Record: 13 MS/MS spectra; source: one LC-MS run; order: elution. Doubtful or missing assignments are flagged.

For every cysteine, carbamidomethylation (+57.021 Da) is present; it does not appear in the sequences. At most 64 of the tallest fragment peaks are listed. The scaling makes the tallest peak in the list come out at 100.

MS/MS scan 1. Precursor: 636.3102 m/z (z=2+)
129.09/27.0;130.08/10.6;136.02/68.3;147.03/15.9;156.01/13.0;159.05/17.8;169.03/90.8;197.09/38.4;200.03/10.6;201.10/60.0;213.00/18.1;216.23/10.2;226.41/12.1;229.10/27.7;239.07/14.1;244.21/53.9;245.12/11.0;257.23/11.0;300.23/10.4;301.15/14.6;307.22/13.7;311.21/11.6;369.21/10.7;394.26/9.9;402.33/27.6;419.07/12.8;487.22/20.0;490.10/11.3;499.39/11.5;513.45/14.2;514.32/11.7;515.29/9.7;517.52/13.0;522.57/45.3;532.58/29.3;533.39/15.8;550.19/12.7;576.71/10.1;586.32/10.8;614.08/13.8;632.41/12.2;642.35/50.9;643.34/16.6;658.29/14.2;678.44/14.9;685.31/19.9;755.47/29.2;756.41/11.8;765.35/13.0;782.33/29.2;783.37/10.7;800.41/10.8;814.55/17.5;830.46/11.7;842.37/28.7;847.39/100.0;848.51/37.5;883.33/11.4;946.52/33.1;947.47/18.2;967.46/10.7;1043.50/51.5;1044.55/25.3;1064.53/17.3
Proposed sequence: VEPVNTDDSAPK, near certain, 99%
Precursor neutral mass: 1270.606 Da
Peak labels: 147.03 [y1], 244.21 [y2], 402.33 [y4], 632.41 [y6], 847.39 [y8], 946.52 [y9], 1043.50 [y10], 522.57 [y10++], 229.10 [b2], 755.47 [b7], 129.09 [y1-H2O], 201.10 [a2], 756.41 [b7 13C], 848.51 [y8 13C], 947.47 [y9 13C], 1044.55 [y10 13C]

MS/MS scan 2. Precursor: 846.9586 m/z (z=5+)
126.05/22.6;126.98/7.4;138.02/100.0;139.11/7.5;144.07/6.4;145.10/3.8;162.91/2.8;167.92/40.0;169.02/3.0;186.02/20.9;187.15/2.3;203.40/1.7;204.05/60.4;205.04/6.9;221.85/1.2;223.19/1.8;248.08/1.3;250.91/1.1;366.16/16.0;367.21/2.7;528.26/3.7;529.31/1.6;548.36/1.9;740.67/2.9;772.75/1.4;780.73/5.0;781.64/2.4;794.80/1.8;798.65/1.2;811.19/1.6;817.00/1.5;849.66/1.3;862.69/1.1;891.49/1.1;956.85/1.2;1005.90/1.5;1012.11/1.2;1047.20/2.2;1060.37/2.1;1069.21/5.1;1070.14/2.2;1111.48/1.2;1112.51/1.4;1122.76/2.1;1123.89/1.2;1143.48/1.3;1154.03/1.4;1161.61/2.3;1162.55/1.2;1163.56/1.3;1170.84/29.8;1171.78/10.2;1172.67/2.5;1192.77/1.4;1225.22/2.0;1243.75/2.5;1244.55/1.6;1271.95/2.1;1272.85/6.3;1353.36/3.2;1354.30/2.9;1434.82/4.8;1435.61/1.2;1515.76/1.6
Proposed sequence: none found
Precursor neutral mass: 4229.757 Da

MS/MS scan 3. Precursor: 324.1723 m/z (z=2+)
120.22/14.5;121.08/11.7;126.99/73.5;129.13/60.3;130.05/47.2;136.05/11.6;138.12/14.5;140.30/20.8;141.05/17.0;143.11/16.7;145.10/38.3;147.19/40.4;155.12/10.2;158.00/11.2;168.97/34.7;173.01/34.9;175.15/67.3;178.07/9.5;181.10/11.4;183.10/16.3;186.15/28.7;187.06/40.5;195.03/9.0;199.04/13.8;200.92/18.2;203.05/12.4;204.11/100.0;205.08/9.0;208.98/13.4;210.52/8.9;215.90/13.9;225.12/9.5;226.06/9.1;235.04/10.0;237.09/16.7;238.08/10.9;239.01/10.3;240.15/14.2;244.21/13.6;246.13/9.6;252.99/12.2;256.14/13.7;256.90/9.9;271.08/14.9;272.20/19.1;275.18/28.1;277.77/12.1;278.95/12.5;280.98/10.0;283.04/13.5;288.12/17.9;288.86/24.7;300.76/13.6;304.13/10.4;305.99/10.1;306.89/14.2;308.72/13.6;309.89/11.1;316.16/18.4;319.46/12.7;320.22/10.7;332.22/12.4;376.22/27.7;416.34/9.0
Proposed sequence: AGSEVGK, toss-up, 50%; SVEGGAK, long shot, 10%
Another sequence also explains some of the peaks.
Precursor neutral mass: 646.330 Da
Peak labels for the leading candidate: 147.19 [y1], 204.11 [y2], 129.13 [b2]

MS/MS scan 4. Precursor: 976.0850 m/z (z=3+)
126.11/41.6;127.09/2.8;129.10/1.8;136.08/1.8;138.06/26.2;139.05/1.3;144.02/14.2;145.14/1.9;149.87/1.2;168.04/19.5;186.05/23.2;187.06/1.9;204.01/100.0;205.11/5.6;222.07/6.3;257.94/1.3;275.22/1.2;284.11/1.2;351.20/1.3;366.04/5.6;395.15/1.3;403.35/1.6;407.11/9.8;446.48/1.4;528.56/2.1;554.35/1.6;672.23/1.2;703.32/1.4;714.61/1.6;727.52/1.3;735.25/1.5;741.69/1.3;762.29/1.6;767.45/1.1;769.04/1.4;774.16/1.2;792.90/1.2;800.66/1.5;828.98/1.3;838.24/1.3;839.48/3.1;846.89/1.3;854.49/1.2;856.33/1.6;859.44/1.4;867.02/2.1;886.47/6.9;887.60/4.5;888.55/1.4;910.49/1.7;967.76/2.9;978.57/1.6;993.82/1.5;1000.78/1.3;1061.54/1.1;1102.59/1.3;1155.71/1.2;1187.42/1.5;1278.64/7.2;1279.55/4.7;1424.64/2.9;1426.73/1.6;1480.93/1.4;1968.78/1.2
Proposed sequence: unassigned
Precursor neutral mass: 2925.233 Da

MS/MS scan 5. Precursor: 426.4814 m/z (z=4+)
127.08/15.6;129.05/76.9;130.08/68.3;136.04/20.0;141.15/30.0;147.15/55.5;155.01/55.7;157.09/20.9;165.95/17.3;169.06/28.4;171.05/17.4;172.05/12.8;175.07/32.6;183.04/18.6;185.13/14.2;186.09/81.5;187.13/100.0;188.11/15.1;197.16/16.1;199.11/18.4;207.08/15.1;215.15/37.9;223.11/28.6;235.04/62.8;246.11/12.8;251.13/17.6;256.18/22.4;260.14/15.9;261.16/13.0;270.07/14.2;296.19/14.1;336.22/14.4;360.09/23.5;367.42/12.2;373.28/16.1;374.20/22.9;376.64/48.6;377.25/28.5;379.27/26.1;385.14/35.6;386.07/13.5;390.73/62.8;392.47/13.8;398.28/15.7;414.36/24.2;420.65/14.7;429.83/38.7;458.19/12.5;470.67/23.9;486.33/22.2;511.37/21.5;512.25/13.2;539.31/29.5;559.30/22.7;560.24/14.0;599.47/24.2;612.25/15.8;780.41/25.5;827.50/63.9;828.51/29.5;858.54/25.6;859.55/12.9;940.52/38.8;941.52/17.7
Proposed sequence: NVTLTPHIGSATHQAR, very likely, 95%
From protein: Glyoxylate reductase/hydroxypyruvate reductase (LOC100157017, A0A8D0IXD5)
Protein positions: 304-319
Precursor neutral mass: 1701.896 Da
Peak labels: 175.07 [y1], 246.11 [y2], 374.20 [y3], 612.25 [y5], 827.50 [y8], 414.36 [y8++], 940.52 [y9], 470.67 [y9++], 539.31 [y10++], 360.09 [y10+++], 392.47 [y11+++], 157.09 [y1-H2O], 197.16 [b2-NH3], 429.83 [b8-H2O++], 186.09 [a2], 828.51 [y8 13C], 941.52 [y9 13C]

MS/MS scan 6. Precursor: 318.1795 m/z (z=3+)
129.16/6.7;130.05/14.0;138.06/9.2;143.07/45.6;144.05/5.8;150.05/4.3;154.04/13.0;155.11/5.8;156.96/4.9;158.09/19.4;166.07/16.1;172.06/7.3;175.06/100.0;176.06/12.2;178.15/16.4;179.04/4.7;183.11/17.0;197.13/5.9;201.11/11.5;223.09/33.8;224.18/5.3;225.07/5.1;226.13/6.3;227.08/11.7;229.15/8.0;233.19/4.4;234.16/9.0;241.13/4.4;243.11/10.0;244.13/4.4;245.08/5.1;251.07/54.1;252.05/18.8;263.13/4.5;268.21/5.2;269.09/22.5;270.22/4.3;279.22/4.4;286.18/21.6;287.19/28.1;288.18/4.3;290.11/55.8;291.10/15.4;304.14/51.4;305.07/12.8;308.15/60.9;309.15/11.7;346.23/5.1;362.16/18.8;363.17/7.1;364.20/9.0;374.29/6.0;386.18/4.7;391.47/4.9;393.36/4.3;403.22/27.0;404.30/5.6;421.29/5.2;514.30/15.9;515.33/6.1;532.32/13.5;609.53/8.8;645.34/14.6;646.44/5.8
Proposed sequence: GIHLEVER, near certain, 99%
Precursor neutral mass: 951.517 Da
Peak labels: 175.06 [y1], 304.14 [y2], 403.22 [y3], 645.34 [y5], 308.15 [b3], 421.29 [b4], 158.09 [y1-NH3], 286.18 [y2-H2O], 386.18 [y3-NH3], 514.30 [y4-H2O], 290.11 [b3-H2O], 143.07 [a2], 532.32 [y4 or b5-H2O], 404.30 [y3 13C], 515.33 [y4-H2O 13C], 646.44 [y5 13C]

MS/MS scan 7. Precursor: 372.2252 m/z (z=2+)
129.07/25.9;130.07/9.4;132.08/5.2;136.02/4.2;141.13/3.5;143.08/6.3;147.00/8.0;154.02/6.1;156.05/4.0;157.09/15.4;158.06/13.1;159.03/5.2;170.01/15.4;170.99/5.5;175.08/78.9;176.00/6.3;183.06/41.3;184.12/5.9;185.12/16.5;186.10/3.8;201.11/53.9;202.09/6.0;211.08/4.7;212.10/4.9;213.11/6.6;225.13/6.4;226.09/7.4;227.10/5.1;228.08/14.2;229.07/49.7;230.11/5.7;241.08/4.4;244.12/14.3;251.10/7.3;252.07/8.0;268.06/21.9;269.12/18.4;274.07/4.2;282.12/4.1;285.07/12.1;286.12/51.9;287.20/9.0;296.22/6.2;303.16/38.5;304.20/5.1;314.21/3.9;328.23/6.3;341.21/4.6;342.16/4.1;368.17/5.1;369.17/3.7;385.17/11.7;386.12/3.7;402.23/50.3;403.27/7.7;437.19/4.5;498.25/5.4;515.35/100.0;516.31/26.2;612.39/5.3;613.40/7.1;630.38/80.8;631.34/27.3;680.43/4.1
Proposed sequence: ELVVGAR, toss-up, 60%; LNINAAK, long shot, 10%; EVVGALR, long shot, 10%; VGALQQK, long shot, 5%
Another sequence also explains some of the peaks.
Precursor neutral mass: 742.436 Da
Peak labels for the leading candidate: 175.08 [y1], 303.16 [y3], 402.23 [y4], 498.25 [b5], 157.09 [y1-H2O], 228.08 [y2-H2O], 285.07 [y3-H2O], 385.17 [y4-NH3], 225.13 [b2-H2O], 314.21 [a3], 386.12 [y4-NH3 13C], 403.27 [y4 13C]

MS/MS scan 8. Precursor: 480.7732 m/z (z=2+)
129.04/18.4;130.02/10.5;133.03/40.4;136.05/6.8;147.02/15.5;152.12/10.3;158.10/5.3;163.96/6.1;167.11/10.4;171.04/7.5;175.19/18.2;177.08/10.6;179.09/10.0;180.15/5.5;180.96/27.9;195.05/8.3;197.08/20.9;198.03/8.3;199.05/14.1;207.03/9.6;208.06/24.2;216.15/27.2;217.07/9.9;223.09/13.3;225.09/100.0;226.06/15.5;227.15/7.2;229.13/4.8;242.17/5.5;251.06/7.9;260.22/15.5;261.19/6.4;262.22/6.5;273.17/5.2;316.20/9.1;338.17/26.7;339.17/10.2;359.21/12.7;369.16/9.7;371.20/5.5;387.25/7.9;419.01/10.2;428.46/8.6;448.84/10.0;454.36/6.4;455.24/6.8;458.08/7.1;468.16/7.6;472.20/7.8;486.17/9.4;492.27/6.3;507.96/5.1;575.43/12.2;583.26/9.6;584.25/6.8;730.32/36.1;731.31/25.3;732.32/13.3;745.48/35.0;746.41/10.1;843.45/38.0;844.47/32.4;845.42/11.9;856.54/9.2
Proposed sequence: SQGLSEVLK, very likely, 95%
Precursor neutral mass: 959.532 Da
Peak labels: 147.02 [y1], 260.22 [y2], 359.21 [y3], 575.43 [y5], 745.48 [y7], 216.15 [b2], 273.17 [b3], 129.04 [y1-H2O], 242.17 [y2-H2O], 856.54 [y8-NH3], 199.05 [b2-NH3], 369.16 [b4-NH3], 455.24 [b5-H2O], 746.41 [y7 13C]

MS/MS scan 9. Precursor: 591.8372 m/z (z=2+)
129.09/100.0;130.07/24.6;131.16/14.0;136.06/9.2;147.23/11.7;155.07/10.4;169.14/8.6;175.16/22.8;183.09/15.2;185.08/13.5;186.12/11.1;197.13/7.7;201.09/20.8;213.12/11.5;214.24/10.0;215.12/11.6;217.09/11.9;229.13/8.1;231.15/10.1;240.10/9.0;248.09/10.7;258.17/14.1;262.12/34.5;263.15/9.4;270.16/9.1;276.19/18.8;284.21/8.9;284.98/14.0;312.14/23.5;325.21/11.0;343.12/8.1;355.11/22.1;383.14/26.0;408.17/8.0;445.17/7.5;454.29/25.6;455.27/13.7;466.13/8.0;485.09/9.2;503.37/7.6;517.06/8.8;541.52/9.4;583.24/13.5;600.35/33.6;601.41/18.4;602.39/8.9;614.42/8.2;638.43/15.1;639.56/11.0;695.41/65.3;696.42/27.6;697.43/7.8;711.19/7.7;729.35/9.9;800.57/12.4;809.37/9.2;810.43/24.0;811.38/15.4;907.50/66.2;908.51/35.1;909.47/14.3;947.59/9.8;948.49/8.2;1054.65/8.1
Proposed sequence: KFPDGPPVAVR, near certain, 99%
Precursor neutral mass: 1181.660 Da
Peak labels: 175.16 [y1], 638.43 [y6], 695.41 [y7], 810.43 [y8], 907.50 [y9], 454.29 [y9++], 1054.65 [y10], 276.19 [b2], 445.17 [y9-H2O++], 258.17 [b2-H2O], 248.09 [a2], 696.42 [y7 13C], 811.38 [y8 13C], 908.51 [y9 13C]

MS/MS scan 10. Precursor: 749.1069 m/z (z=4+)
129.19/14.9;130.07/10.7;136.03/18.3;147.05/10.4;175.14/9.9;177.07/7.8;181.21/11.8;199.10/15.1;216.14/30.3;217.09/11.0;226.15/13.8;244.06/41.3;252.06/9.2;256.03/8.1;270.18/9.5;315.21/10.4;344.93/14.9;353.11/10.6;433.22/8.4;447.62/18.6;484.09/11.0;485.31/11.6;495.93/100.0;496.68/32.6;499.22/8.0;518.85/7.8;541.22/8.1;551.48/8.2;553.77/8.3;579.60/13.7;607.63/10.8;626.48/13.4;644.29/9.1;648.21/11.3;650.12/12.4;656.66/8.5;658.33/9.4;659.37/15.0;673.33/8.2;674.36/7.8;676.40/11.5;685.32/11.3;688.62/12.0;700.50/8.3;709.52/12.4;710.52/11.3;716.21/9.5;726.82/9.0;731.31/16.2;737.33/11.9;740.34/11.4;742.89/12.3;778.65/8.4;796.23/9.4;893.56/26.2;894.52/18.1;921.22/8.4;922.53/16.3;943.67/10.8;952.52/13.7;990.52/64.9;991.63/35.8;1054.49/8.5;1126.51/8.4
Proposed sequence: SQEGTYYASHYISSSENVPPSASHVAPK, near certain, 99%
Precursor neutral mass: 2992.398 Da
Peak labels: 147.05 [y1], 244.06 [y2], 315.21 [y3], 551.48 [y5], 709.52 [y7], 893.56 [y9], 990.52 [y10], 495.93 [y10++], 216.14 [b2], 644.29 [b11++], 129.19 [y1-H2O], 226.15 [y2-H2O], 199.10 [b2-NH3], 648.21 [b6-H2O], 136.03 [imm(Y)], 894.52 [y9 13C], 991.63 [y10 13C]

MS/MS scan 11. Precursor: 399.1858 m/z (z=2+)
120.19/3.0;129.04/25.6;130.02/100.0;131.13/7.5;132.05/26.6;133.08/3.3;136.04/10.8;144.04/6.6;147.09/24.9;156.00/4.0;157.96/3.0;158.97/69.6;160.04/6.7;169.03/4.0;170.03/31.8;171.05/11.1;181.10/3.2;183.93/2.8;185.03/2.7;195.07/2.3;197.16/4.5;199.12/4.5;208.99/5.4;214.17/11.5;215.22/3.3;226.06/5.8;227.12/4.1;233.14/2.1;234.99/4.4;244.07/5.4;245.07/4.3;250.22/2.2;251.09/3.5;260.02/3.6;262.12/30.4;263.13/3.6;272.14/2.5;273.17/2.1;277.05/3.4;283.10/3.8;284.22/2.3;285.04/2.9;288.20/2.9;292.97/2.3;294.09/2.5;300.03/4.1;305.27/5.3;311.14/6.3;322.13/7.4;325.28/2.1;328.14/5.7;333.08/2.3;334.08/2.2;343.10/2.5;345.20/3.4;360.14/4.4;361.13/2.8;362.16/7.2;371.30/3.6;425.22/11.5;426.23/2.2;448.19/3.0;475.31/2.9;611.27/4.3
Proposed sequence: not identified
Precursor neutral mass: 796.357 Da

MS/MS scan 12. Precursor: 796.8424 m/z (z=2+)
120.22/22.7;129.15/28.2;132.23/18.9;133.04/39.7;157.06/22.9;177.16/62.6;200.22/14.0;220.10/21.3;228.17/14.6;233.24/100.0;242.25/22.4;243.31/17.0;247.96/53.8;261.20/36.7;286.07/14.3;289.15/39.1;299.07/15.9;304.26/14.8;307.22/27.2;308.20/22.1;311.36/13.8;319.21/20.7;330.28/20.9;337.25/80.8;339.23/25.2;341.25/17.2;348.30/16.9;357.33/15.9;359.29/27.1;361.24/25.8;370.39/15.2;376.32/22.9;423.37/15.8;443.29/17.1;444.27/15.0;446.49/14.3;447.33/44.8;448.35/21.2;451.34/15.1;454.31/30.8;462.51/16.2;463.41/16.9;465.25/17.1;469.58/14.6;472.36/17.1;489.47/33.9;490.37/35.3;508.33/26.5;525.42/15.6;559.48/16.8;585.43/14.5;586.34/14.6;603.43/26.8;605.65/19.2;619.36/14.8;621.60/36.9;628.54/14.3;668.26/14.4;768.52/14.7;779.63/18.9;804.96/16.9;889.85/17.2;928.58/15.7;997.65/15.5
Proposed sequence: LFSSADFCSLQCSA, near certain, 99%
Precursor neutral mass: 1591.670 Da
Peak labels: 177.16 [y2], 337.25 [y3], 465.25 [y4], 261.20 [b2], 348.30 [b3], 621.60 [b6], 768.52 [b7], 928.58 [b8], 319.21 [y3-H2O], 330.28 [b3-H2O], 603.43 [b6-H2O], 233.24 [a2], 120.22 [imm(F)]

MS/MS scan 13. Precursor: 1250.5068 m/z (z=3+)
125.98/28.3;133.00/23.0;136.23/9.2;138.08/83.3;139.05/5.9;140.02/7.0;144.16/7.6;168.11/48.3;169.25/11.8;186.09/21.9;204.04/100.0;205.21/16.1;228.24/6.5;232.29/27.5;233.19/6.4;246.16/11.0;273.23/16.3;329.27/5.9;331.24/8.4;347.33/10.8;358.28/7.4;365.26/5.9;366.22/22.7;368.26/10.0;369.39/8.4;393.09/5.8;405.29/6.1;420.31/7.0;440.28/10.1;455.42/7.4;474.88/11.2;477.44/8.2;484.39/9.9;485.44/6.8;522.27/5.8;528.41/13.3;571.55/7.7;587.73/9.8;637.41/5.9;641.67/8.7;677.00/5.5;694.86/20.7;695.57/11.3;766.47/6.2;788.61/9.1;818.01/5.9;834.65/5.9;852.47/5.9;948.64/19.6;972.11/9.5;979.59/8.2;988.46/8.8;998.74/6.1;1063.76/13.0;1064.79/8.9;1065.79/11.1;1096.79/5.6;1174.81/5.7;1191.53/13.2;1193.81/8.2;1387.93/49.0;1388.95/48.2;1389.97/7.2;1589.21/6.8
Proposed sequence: none found
Precursor neutral mass: 3748.499 Da

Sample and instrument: The material is from Sus scrofa domesticus. Conditions of this sample: strain: Yorkshire; material: seminal plasma extracellular vesicles; extract: ultracentrifugation-isolated vesicles, urea lysis, FASP trypsin digest. Protein cleavage by trypsin. Spectra were acquired by HCD fragmentation; the instrument was Orbitrap Fusion. Fragment tolerance: 0.5 m/z.